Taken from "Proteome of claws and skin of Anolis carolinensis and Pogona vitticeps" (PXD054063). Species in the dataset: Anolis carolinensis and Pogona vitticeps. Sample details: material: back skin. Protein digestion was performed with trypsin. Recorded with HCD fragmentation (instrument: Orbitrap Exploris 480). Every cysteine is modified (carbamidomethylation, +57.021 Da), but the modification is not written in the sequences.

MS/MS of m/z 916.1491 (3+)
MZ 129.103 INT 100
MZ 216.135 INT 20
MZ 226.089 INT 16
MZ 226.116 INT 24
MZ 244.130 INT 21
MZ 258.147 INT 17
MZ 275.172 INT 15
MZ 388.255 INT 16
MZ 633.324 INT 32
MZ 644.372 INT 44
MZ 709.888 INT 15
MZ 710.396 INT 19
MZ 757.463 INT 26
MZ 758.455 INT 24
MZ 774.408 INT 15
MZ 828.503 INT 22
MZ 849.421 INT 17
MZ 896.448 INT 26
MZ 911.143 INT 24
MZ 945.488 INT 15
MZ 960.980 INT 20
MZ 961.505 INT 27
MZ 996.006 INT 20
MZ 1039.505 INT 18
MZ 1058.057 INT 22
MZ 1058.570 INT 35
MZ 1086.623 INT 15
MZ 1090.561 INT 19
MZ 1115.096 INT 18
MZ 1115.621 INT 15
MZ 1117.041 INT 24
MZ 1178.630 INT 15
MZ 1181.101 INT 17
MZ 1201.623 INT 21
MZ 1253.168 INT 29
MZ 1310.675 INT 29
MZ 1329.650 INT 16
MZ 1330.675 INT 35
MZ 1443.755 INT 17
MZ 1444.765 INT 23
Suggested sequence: KDFEISQLQSKIEDEQALGAQLQK, probability 90%
Modified residues: none; Formula: C119H196N32O42; Monoisotopic mass: 2745.4185 Da; Neutral mass: 2745.425 Da; Order not shown by the fragments: K1-D2, E4-I5, S6-L8, Q9-I12, E13-Q16, G19-Q21, Q23-K24
Identified fragments:
MZ 129.103 INT 100 y1-18
MZ 216.135 INT 20 a2
MZ 226.089 INT 16 unknown
MZ 226.116 INT 24 b2-18
MZ 244.130 INT 21 b2
MZ 258.147 INT 17 y2-17
MZ 275.172 INT 15 y2
MZ 388.255 INT 16 y3
MZ 633.324 INT 32 b5
MZ 644.372 INT 44 y6
MZ 709.888 INT 15 unknown
MZ 710.396 INT 19 unknown
MZ 757.463 INT 26 y7
MZ 758.455 INT 24 unknown
MZ 774.408 INT 15 unknown
MZ 828.503 INT 22 y8
MZ 849.421 INT 17 unknown
MZ 896.448 INT 26 unknown
MZ 911.143 INT 24 unknown
MZ 945.488 INT 15 unknown
MZ 960.980 INT 20 unknown
MZ 961.505 INT 27 b8
MZ 996.006 INT 20 unknown
MZ 1039.505 INT 18 unknown
MZ 1058.057 INT 22 unknown
MZ 1058.570 INT 35 unknown
MZ 1086.623 INT 15 unknown
MZ 1090.561 INT 19 unknown
MZ 1115.096 INT 18 unknown
MZ 1115.621 INT 15 unknown
MZ 1117.041 INT 24 unknown
MZ 1178.630 INT 15 y21^2
MZ 1181.101 INT 17 unknown
MZ 1201.623 INT 21 unknown
MZ 1253.168 INT 29 unknown
MZ 1310.675 INT 29 unknown
MZ 1329.650 INT 16 y12
MZ 1330.675 INT 35 unknown
MZ 1443.755 INT 17 unknown
MZ 1444.765 INT 23 unknown